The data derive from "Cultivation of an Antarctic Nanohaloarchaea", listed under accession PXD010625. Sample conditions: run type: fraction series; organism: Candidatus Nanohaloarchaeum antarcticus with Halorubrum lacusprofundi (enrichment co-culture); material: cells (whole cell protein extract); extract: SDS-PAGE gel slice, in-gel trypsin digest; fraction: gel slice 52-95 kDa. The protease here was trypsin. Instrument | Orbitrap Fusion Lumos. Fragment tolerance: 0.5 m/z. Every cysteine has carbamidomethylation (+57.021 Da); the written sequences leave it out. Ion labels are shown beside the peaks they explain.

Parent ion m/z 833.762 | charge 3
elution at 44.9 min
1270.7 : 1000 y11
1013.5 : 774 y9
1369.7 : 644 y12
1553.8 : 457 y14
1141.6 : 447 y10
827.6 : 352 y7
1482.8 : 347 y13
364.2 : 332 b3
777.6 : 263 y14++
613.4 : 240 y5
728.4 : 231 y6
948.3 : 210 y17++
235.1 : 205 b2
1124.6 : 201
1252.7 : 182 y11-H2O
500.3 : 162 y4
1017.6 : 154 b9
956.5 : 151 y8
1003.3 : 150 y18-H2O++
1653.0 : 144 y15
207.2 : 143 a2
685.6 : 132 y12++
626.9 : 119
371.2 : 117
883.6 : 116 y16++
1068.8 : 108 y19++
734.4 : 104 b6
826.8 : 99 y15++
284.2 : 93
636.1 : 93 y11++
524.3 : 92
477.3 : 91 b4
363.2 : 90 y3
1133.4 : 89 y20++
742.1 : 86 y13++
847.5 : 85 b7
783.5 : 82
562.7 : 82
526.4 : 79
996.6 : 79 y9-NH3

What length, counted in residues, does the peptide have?
Residue count: 22.

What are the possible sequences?
- YAELQELVALVEQGEVDLHTSR | 0.99